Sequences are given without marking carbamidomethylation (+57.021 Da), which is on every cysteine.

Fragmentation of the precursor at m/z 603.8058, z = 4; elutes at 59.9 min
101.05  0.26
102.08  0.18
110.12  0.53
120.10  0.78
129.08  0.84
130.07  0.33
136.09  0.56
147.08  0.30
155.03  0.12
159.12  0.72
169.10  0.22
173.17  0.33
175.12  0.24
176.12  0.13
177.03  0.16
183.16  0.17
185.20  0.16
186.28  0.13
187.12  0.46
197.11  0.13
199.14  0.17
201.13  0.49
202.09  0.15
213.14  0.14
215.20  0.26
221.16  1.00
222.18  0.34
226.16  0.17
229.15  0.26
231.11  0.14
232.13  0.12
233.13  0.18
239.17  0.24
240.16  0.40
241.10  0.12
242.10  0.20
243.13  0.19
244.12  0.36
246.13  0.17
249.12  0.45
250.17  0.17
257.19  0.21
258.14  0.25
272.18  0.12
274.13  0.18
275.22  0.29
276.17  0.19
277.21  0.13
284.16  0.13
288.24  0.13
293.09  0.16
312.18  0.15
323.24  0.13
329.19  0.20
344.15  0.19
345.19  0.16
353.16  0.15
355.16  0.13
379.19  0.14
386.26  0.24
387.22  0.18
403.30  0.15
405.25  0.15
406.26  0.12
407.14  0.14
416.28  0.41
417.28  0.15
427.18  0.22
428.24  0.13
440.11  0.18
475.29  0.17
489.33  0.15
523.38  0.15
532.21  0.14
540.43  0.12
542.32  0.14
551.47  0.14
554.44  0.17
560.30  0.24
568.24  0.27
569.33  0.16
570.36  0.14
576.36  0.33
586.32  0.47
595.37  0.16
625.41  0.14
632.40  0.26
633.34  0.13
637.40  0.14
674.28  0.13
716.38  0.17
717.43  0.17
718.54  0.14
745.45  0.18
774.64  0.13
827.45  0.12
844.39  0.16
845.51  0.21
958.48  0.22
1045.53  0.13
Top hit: SLGSRGSEFVGGRAGFTGSSSVPGR
Assignment confidence: high
Other contenders: nothing close
Mods: none | Chemical formula: C101H162N34O35 | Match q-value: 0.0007 | Species: Mus musculus | Order not fixed by the main ion series: S1-L2, S4-S7, E8-V22, P23-G24
Fragment matches:
- F immonium, 120.10
- b2, 201.13
- b3-H2O, 240.16
- a2, 173.17
- b3, 258.14
- y1, 175.12
- y3, 329.19
- b2-H2O, 183.16
- b7^2, 323.24

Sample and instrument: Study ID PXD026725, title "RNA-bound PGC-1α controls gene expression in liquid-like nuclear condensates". Sample organism: Mus musculus. Digestion enzyme: trypsin. Fragment tolerance: 0.5 m/z.